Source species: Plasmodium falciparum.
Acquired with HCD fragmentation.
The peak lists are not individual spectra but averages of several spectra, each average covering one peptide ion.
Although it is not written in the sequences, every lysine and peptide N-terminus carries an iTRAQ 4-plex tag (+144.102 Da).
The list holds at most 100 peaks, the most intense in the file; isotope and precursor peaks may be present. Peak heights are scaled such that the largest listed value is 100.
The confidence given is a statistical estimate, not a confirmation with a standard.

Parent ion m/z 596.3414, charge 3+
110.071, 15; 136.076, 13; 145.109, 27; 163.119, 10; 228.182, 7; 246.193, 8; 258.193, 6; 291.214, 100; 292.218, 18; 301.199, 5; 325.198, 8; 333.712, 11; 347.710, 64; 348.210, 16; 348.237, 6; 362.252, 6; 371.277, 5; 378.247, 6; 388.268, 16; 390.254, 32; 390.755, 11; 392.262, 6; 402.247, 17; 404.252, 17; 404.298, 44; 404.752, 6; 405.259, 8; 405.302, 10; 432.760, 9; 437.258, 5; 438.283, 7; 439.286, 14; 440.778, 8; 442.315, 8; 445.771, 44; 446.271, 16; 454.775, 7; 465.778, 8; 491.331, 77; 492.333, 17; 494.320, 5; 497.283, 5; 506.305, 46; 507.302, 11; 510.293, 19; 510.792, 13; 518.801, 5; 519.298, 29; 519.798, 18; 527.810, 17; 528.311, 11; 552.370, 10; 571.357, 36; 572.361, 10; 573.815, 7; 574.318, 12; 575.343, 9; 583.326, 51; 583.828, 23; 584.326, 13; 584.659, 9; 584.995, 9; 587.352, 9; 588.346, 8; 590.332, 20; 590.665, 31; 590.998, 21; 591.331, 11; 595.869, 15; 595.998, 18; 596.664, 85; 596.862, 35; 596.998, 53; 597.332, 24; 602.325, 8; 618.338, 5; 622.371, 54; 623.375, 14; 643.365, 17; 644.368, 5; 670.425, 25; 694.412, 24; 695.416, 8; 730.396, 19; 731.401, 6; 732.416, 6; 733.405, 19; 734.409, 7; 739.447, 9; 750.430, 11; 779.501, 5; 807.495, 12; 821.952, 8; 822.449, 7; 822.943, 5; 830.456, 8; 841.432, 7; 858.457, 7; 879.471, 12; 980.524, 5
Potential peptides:
1. KYNLTEQMSLK	very strong, 99%
Mods: only the fixed ones
Elemental formula: C71[13C]9H135N18[15N]3O22S
Backbone bonds with an ion: 8 of 10
Fragment matches: imm. Y at 136.08; intact tag at 145.11; y1 at 291.21; y1 M+1 at 292.22; b3^2+ at 347.71; b3^2+ M+1 at 348.21; b4^2+ at 404.25; y2 at 404.30; b4^2+ M+1 at 404.75; y2 M+1 at 405.30; b5-H2O^2+ at 445.77; b5-H2O^2+ M+1 at 446.27; b5^2+ at 454.78; y3 at 491.33; y3 M+1 at 492.33; b6-H2O^2+ at 510.29; b6-H2O^2+ M+1 at 510.79; b6^2+ at 519.30; b6^2+ M+1 at 519.80; a2 at 552.37; b7-H2O^2+ at 574.32; b7^2+ at 583.33; b7^2+ M+1 at 583.83; b7^2+ M+2 at 584.33; prec-H2O^3+ at 590.33; prec-NH3^3+ at 590.67; prec-NH3^3+ M+1 at 591.00; prec-NH3^3+ M+2 at 591.33; y4 at 622.37; y4 M+1 at 623.38; b3 at 694.41; b3 M+1 at 695.42; y5-H2O at 732.42; y5-NH3 at 733.41; y5-NH3 M+1 at 734.41; y5 at 750.43; a4 at 779.50; b4 at 807.50; y6 at 879.47; y7 at 980.52